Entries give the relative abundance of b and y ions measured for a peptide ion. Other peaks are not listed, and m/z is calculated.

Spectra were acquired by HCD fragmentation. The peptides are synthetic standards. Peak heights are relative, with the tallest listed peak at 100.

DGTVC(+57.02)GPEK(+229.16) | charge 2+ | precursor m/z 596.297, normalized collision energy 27
274.103 | 37 b3
373.172 | 17 b4
376.276 | 15 y1
410.215 | 74 y5^2
459.749 | 19 y6^2
533.202 | 13 b5
602.371 | 49 y3
659.393 | 100 y4
819.423 | 99 y5

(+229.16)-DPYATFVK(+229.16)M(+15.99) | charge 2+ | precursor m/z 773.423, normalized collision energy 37
345.197 | 100 b1
442.250 | 7 b2
523.311 | 5 y2
605.313 | 16 b3
622.380 | 3 y3
676.350 | 22 b4
690.900 | 17 b8^2
769.448 | 2 y4
777.398 | 20 b5
870.496 | 3 y5
924.466 | 24 b6
941.533 | 2 y6
1023.535 | 19 b7
1201.649 | 5 y8

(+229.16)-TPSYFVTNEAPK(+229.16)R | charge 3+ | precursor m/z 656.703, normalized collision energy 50
175.119 | 78 y1
315.218 | 10 y3^2
331.218 | 100 b1
350.737 | 12 y4^2
515.303 | 68 b3
532.377 | 3 y2
629.430 | 18 y3
678.366 | 76 b4
700.467 | 28 y4
825.434 | 33 b5
829.509 | 5 y5
924.503 | 4 b6
943.552 | 9 y6
1044.600 | 17 y7
1143.668 | 7 y8
1290.737 | 5 y9

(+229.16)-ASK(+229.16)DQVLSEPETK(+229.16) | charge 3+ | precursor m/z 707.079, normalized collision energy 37
301.207 | 7 b1
352.213 | 9 y4^2
373.252 | 2 b3^2
376.276 | 20 y1
388.239 | 3 b2
430.766 | 90 b4^2
477.323 | 35 y2
494.795 | 66 b5^2
544.329 | 56 b6^2
600.871 | 42 b7^2
606.366 | 13 y3
644.387 | 26 b8^2
703.419 | 100 y4
708.909 | 29 b9^2
745.497 | 1 b3
757.435 | 2 b10^2
821.956 | 4 b11^2
832.461 | 13 y5
860.524 | 9 b4
866.498 | 1 y11^2
872.480 | 2 b12^2
910.014 | 5 y12^2
919.493 | 28 y6
988.583 | 8 b5
1032.578 | 17 y7
1087.651 | 6 b6
1131.646 | 5 y8
1200.735 | 5 b7
1259.704 | 10 y9
1287.767 | 3 b8
1374.731 | 2 y10
1416.810 | 6 b9

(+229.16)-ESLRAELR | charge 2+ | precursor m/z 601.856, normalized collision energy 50
175.119 | 100 y1
288.203 | 61 y2
358.219 | 14 b4^2
359.213 | 39 b1
417.246 | 4 y3
422.754 | 2 y7^2
446.245 | 57 b2
458.258 | 3 b6^2
488.283 | 13 y4
559.329 | 26 b3
715.430 | 7 b4
786.467 | 1 b5
844.500 | 2 y7
915.510 | 2 b6

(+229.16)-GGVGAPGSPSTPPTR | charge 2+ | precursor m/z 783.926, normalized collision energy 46
175.119 | 40 y1
276.167 | 3 y2
287.192 | 26 b1
344.213 | 62 b2
373.219 | 9 y3
443.282 | 42 b3
470.272 | 69 y4
500.303 | 100 b4
571.340 | 96 b5
658.352 | 3 y6
668.393 | 2 b6
725.414 | 19 b7
755.405 | 15 y7
812.446 | 25 b8
842.437 | 3 y8
899.458 | 5 y9
996.531 | 21 b10
1067.548 | 2 y11
1097.579 | 1 b11
1124.569 | 7 y12
1223.638 | 1 y13
1280.659 | 2 y14